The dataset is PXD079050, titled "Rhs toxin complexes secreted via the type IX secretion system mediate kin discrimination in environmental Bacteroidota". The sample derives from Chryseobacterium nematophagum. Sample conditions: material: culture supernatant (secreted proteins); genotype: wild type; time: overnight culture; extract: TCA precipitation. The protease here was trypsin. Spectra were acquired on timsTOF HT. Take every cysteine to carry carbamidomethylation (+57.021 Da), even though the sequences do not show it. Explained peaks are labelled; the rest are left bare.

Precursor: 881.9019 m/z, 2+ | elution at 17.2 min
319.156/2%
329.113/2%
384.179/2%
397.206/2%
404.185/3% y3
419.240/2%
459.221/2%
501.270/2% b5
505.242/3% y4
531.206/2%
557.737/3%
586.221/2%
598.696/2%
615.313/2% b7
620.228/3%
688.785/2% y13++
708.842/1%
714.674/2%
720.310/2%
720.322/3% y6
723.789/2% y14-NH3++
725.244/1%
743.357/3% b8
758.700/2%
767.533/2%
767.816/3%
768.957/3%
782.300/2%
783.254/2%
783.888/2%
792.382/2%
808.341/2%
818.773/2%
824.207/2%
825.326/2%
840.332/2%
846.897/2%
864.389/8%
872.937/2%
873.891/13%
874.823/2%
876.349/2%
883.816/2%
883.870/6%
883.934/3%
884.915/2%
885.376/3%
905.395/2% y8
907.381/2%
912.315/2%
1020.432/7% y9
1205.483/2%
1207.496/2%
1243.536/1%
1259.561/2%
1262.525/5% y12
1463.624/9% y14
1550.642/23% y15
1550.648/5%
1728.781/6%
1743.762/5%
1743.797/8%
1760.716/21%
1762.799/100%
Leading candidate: IVSSNGGQN[Deamidated]NANTTNDR
Assignment confidence: 0.90
Lower-ranked matches: IVSSNGGQNN[Deamidated]ANTTNDR [0.10]
Too few site-determining ions to place the modification firmly.
Chemical formula: C67H111N25O31
Mass error: +0.8 ppm
Observed mass: 1761.789 Da